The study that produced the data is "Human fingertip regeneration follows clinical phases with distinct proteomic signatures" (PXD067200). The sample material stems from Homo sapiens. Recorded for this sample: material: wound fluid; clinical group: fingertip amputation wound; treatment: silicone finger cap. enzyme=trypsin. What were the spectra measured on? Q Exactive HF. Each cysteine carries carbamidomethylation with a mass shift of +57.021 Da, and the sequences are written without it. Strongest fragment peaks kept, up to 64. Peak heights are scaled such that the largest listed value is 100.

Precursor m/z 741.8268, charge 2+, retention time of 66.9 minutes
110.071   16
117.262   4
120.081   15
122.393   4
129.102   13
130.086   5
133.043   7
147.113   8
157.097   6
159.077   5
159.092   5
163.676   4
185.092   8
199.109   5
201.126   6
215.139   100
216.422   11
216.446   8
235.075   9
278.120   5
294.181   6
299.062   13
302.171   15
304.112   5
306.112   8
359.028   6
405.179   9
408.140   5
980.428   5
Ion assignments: imm C(cam) at 133.043, int(SP-CO) at 157.097, int(SA) at 159.077, int(SP) at 185.092, y2 at 215.139, b2 at 235.075, a3 at 278.120, y3 at 302.171, int(SES) at 304.112, b3 at 306.112, b4 at 405.179
Best candidate: M(+15.99)SAVEGICTSESPV, 0.85; else anything else, 0.15
Molecular formula: C59H99N15O25S2; Monoisotopic mass: 1481.6378 Da; Error: +0.8 ppm; Share of listed intensity explained: 56%; Backbone bonds with an ion: 5 of 13; From protein: Complement C5 (C5, P01031); Peptide ends: one end was not made by the enzyme